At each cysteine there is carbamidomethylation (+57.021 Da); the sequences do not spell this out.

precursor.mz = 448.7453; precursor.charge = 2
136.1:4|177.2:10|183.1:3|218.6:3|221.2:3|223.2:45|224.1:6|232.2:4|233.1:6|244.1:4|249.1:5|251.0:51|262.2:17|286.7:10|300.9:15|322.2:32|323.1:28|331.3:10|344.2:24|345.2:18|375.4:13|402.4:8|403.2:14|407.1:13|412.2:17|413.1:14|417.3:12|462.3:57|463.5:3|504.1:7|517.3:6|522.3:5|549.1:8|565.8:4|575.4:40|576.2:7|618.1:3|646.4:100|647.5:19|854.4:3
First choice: SYAISLSR 99%
Modifications: none
Monoisotopic mass: 895.4763 Da
Bonds covered: 5 of 7
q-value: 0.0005
Source protein: Methyl-accepting chemotaxis protein McpC (mcpC, P54576)
Neutral mass: 895.476 Da
Annotation:
136.1:4 [Imm-Y]|177.2:10 [unassigned]|183.1:3 [unassigned]|218.6:3 [unassigned]|221.2:3 [unassigned]|223.2:45 [a2]|224.1:6 [unassigned]|232.2:4 [unassigned]|233.1:6 [b2-H2O]|244.1:4 [unassigned]|249.1:5 [unassigned]|251.0:51 [b2]|262.2:17 [y2]|286.7:10 [unassigned]|300.9:15 [unassigned]|322.2:32 [b3]|323.1:28 [unassigned]|331.3:10 [unassigned]|344.2:24 [unassigned]|345.2:18 [unassigned]|375.4:13 [y3]|402.4:8 [unassigned]|403.2:14 [unassigned]|407.1:13 [unassigned]|412.2:17 [unassigned]|413.1:14 [unassigned]|417.3:12 [b4-H2O]|462.3:57 [y4]|463.5:3 [y4 isotope]|504.1:7 [unassigned]|517.3:6 [unassigned]|522.3:5 [b5]|549.1:8 [unassigned]|565.8:4 [unassigned]|575.4:40 [y5]|576.2:7 [unassigned]|618.1:3 [unassigned]|646.4:100 [y6]|647.5:19 [y6 isotope]|854.4:3 [unassigned]

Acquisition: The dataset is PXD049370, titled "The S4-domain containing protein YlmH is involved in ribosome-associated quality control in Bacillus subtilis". The analysed material came from Bacillus subtilis subsp. subtilis str. 168. Protein digestion was performed with trypsin. Mass spectrometer used: Q Exactive Plus. Fragment masses are of low resolution, good to about 0.5 m/z.